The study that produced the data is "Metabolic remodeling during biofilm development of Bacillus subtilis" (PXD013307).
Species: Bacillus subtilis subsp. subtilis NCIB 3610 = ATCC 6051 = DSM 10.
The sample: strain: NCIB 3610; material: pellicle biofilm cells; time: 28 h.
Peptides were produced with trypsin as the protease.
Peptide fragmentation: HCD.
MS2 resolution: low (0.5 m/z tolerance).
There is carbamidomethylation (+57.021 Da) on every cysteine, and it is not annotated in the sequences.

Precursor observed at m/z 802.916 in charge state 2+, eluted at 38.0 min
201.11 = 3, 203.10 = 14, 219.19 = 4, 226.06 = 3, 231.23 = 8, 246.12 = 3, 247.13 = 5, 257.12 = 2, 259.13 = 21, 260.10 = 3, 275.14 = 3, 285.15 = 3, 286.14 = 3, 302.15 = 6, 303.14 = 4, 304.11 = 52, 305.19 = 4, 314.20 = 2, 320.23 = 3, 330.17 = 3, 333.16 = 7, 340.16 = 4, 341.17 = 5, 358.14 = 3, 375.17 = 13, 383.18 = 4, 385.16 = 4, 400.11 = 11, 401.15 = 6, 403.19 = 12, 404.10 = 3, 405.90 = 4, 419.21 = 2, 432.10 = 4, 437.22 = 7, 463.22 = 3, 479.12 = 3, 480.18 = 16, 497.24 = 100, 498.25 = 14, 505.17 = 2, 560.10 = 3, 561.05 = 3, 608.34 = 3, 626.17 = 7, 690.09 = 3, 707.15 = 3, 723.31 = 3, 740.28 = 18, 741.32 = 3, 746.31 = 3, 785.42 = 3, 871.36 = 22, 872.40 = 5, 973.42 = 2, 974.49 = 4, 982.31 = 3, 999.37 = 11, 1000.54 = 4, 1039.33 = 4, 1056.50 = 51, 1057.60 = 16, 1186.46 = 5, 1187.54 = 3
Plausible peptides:
1) SGSGETIQVNLSSAVR [very likely]
Bonds covered: 1 of 15
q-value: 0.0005
Source protein: Putative uncharacterized protein YvcB (yvcB, O06966)
Protein positions: 490-505
Protein's organism: Bacillus subtilis
Order not shown by the fragments: S1-V9, N10-R16
Matched peaks:
400.11: b5-H2O
746.31: y7
257.12: y2-NH3